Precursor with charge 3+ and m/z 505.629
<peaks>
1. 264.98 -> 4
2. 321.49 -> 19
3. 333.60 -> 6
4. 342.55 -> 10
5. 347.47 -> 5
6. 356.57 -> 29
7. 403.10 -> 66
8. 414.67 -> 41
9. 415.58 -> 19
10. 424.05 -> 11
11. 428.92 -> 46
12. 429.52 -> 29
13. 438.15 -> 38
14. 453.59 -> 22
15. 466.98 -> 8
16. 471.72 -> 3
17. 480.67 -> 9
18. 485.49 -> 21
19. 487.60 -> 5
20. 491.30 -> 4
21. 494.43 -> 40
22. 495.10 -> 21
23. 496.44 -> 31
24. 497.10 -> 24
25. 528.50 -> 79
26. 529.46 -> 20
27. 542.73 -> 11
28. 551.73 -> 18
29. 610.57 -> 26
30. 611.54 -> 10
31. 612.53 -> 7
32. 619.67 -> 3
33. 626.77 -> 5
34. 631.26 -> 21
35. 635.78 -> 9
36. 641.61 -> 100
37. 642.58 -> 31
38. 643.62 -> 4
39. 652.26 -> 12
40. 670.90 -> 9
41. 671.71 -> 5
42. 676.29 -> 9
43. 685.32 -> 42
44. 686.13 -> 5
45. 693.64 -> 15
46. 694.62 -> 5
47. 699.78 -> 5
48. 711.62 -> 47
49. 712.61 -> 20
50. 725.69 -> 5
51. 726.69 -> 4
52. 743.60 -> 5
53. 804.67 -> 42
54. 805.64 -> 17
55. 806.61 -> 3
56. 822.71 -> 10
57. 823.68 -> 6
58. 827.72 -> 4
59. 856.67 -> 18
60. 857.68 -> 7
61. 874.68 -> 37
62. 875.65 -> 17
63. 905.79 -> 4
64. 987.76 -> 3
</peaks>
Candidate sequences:
* VHIFLTYINPAVK [0.99]
Calculated monoisotopic mass: 1513.8657 Da | Matched intensity: 72% | Bonds covered: 7 of 12 | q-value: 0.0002 | Neutral mass: 1513.865 Da
Peaks accounted for:
  641.61 y6
  528.50 y5
  403.10 y7^2
  711.62 b6
  428.92 b7-H2O^2
  685.32 b12^2
  804.67 y7
  494.43 b8^2
  438.15 b7^2
  874.68 b7
  642.58 y6+i
  356.57 b6^2
  610.57 b5
  453.59 y8^2
  485.49 b8-H2O^2
  712.61 b6+i
  529.46 y5+i
  321.49 y6^2
  856.67 b7-H2O
  551.73 b9^2
  875.65 b7+i
  805.64 y7+i
  693.64 b6-H2O
  542.73 b9-H2O^2
  611.54 b5+i
  676.29 b12-H2O^2
  635.78 b11^2
  857.68 b7-H2O+i
  347.47 b6-H2O^2
  694.62 b6-H2O+i
  264.98 y5^2
  905.79 y8
  987.76 b8

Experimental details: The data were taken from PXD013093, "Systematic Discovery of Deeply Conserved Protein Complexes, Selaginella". Sample organism: Selaginella moellendorffii. Conditions of this sample: run type: fraction series; material: green tissue; extract: native protein extract, size exclusion chromatography; fraction: SEC fraction 23. Digestion of the proteins employed trypsin. The instrument was Orbitrap Fusion Lumos. MS2 resolution: low (0.5 m/z tolerance).